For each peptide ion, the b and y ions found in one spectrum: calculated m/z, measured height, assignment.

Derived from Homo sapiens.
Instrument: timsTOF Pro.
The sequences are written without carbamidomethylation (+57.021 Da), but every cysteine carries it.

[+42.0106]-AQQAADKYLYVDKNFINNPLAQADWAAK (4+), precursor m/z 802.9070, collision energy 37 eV
289.19 100 y3
475.27 60 y4
535.79 89 y10++
661.33 52 y6
755.37 70 b7
789.39 69 y7
860.43 64 y8
900.97 62 y16++
918.43 57 b8
973.51 45 y9
1013.01 94 b17++
1070.56 81 y10
1194.58 67 b10

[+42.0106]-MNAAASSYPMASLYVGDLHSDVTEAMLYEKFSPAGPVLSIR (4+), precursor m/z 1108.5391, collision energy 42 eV
288.10 100 b2
359.14 40 b3
430.18 46 b4
501.21 65 b5
588.24 64 b6
636.38 61 y12++
940.01 67 y17++
996.58 45 y10

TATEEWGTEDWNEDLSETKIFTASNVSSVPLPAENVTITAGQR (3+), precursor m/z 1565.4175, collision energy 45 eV
403.18 8 b4
532.22 87 b5
532.28 75 y5
718.30 76 b6
1106.58 70 y22++
1236.66 100 y24++
1256.66 20 y12
1420.57 50 b12
1565.86 42 y15

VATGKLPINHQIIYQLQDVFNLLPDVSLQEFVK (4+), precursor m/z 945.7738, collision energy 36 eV
457.28 22 b5
581.31 52 y10++
636.87 51 b12++
637.85 60 y11++
650.35 60 y5
693.42 100 b13++
774.95 77 b14++
838.98 67 b15++
850.47 68 y7
874.49 78 y15++
895.52 77 b16++
949.54 46 y8
1017.06 65 b18++
1031.60 32 b10
1064.56 43 y9
1066.60 60 b19++
1140.13 51 b20++
1161.61 89 y10
1197.15 60 b21++
1253.69 45 b22++
1274.70 40 y11
1311.21 15 y22++

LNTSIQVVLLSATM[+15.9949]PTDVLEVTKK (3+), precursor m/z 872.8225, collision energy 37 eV
329.18 60 b3
376.26 100 y3
604.37 74 y5
657.36 40 b6
689.37 44 y12++
1044.58 41 y19++

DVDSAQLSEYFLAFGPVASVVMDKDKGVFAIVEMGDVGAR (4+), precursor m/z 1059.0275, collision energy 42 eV
417.16 86 b4
488.20 84 b5
616.26 100 b6
705.33 85 y7
729.34 53 b7
834.38 24 y8
945.42 34 b9
1108.48 35 b10
1117.57 49 y11
1295.67 43 y25++
1324.18 38 y26++
1397.72 73 y27++